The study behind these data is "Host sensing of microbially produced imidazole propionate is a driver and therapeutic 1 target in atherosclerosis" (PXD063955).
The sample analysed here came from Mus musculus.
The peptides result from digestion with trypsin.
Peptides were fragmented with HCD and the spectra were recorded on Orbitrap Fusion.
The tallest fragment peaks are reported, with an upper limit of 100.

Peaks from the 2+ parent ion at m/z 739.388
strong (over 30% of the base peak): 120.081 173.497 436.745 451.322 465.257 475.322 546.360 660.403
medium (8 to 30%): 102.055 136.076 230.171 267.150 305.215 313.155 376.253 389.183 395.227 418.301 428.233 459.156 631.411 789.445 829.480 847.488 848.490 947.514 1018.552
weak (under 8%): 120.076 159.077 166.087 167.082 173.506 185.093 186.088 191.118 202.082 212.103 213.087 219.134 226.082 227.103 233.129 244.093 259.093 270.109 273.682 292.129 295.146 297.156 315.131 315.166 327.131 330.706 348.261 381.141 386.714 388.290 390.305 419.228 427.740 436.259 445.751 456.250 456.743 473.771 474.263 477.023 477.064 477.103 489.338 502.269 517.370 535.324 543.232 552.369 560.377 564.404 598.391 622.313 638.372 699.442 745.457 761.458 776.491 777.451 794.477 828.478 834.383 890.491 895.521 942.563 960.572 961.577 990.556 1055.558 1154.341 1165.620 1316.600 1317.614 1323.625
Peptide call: [+304.2071]-AVANETGAFFF
Reliability: near certain
Monoisotopic mass: 1476.7574 Da; Bond coverage: 10 of 10; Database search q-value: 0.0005; Protein: Transitional endoplasmic reticulum ATPase (Vcp, Q01853); Protein positions: 257-267; Termini: one end was not made by the enzyme
Explained peaks: [(120.081, "imm(F)"), (475.322, "b2"), (546.360, "b3"), (660.403, "b4"), (1018.552, "b8"), (376.253, "b1"), (789.445, "b5"), (313.155, "y2"), (947.514, "b7"), (305.215, "cleaved tag"), (102.055, "imm(E)"), (166.087, "y1"), (890.491, "b6"), (990.556, "a8"), (348.261, "a1"), (295.146, "y2-H2O"), (315.131, "internal-ANE"), (1165.620, "b9")]